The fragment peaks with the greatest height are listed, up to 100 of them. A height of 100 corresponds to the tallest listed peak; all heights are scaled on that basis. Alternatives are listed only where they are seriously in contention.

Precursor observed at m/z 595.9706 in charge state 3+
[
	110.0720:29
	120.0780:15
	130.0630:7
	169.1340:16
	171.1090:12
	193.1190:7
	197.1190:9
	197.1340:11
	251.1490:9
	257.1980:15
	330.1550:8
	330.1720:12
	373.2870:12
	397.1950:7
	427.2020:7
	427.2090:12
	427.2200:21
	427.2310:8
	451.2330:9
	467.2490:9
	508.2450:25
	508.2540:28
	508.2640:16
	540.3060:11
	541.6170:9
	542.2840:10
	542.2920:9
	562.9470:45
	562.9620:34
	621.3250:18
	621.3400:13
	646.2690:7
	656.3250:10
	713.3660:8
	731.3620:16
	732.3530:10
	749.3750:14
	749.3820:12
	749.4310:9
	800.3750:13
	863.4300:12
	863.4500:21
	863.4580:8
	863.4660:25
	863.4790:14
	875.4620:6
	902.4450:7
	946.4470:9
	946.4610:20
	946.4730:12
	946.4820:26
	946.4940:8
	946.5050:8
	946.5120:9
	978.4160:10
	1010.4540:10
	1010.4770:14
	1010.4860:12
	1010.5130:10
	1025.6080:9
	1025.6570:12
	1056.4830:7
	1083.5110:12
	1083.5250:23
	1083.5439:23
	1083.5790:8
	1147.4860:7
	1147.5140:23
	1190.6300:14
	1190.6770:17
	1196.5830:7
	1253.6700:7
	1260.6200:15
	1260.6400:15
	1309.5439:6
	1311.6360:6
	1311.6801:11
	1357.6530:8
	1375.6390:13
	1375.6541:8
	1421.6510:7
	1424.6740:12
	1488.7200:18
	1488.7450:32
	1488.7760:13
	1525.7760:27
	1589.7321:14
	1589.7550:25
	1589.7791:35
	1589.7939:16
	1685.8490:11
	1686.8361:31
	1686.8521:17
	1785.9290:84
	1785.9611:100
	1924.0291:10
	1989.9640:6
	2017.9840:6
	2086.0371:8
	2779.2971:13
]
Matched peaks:
451.2330: y3
508.2540: y4
621.3400: y5
749.3820: y6
863.4300: y7
1010.4770: y8
1147.5140: y9
1260.6200: y10
1375.6390: y11
1488.7200: y12
1589.7791: y13
1686.8361: y14
562.9470: y14³⁺
732.3530: y6-NH3
946.4730: y8-CH4SO
1083.5439: y9-CH4SO
1357.6530: y11-H2O
1525.7760: y13-CH4SO
1260.6400: b11-H2O
169.1340: a2
427.2200: internal PTID
540.3060: internal PTIDI
110.0720: imm(H)
120.0780: imm(F)
Peptide candidates:
1. VPTIDIHM[+15.9949]NQIGFER - 0.99
Precursor mass error: +1.1 ppm | Share of listed intensity explained: 30% | Bond coverage: 12 of 14 | Source protein: Procollagen-lysine,2-oxoglutarate 5-dioxygenase 1 (PLOD1, Q02809) | Location: 596-610 | Observed mass: 1784.890 Da | Residues whose order the peaks leave open: F13-R15

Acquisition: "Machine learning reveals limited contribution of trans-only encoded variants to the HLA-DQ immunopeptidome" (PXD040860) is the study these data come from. The biological source of the sample is Homo sapiens. Conditions of this sample: run type: fraction series; strain: IHW09031; material: HLA-homozygous B lymphoblastoid cells; medium: RPMI with 15% fetal bovine serum and sodium pyruvate; extract: HLA-DQ-bound peptides (SPVL3 antibody affinity eluate); fraction: RP-HPLC fraction 22. No protease step here; the peptides were measured undigested. These spectra were measured on TripleTOF 5600.